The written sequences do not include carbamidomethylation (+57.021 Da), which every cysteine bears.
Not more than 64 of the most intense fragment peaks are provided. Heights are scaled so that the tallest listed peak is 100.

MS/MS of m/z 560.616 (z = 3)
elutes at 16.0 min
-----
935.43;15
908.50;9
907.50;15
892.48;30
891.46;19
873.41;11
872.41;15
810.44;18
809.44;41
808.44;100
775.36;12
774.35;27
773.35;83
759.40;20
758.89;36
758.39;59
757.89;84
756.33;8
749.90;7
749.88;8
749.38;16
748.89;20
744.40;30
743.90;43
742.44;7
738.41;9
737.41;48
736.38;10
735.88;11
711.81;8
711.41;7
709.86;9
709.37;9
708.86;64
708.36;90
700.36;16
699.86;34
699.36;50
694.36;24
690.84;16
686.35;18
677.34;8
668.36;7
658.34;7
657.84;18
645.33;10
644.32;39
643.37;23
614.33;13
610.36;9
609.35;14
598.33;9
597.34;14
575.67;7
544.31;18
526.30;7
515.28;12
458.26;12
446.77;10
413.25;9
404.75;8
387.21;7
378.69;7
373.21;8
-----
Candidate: KNSQGEEVAQRSTVF
How sure: 99%
Calculated monoisotopic mass: 1678.8275 Da
Share of listed intensity explained: 47%
Backbone bonds with an ion: 11 of 14
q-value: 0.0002
Taxon: Homo sapiens
Peak assignments: [(609.35, "y5"), (737.41, "y6"), (808.44, "y7"), (404.75, "y7 2+"), (907.50, "y8"), (458.26, "b4"), (515.28, "b5"), (644.32, "b6"), (773.35, "b7"), (387.21, "b7 2+"), (872.41, "b8"), (614.33, "b11 2+"), (657.84, "b12 2+"), (708.36, "b13 2+"), (757.89, "b14 2+"), (756.33, "b7-NH3"), (645.33, "b6 iso1"), (738.41, "y6 iso1"), (774.35, "b7 iso1"), (809.44, "y7 iso1"), (873.41, "b8 iso1"), (908.50, "y8 iso1")]

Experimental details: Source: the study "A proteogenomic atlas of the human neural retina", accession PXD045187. Sample species: Homo sapiens. Proteogenomic atlas of the healthy human neural retina, combining long-read RNA sequencing, whole-genome sequencing and shotgun proteomics to find novel transcript and protein isoforms. Neural retina from three donors without visual impairment was digested with several proteases to maximise coverage and searched against a custom database of predicted novel open reading frames. Recorded for this sample: material: neural retina; clinical group: healthy (no visual impairment). For digestion, chymotrypsin was used. Spectra were acquired on timsTOF Pro 2. Expect fragment mass errors of up to 0.5 m/z.